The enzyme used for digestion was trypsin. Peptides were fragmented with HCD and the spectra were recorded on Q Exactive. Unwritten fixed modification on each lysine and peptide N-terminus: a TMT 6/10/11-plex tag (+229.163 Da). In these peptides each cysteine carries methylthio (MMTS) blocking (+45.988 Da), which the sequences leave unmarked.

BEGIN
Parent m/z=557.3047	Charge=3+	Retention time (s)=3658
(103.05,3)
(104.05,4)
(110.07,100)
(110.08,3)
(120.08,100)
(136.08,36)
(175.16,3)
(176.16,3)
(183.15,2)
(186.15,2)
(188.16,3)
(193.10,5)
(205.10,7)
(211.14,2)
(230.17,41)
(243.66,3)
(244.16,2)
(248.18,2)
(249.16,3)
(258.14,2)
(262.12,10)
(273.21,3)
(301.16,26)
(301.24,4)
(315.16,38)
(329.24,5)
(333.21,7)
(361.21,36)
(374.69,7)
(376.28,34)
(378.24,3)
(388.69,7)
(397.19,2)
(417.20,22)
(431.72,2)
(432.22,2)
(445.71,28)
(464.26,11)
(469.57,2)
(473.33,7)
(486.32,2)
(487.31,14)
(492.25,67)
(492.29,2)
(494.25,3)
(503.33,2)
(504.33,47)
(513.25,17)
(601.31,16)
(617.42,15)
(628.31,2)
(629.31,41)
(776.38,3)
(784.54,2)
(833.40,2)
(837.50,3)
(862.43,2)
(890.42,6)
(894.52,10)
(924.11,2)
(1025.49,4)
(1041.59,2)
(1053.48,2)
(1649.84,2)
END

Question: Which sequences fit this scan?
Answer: MMHFGGYIQK
How sure: high
Alternatives: n/a

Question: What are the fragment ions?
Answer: 104.05 [Imm-M]; 110.07 [Imm-H]; 120.08 [Imm-F]; 136.08 [Imm-Y]; 205.10 [int. FG]; 230.17 [whole tag]; 244.16 [y2-NH3++]; 262.12 [int. FGG]; 315.16 [b3++]; 333.21 [a1+]; 361.21 [b1+]; 376.28 [y1+]; 388.69 [b4++]; 417.20 [b5++]; 445.71 [b6++]; 464.26 [a2+]; 486.32 [y2-H2O+]; 487.31 [y2-NH3+]; 492.25 [b2+]; 504.33 [y2+]; 601.31 [a3+]; 617.42 [y3+]; 629.31 [b3+]; 776.38 [b4+]; 833.40 [b5+]; 837.50 [y5+]; 862.43 [a6+]; 890.42 [b6+]; 894.52 [y6+]; 1025.49 [a7+]; 1041.59 [y7+]; 1053.48 [b7+]

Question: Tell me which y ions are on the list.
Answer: y1, y2, y3, y5, y6 and y7.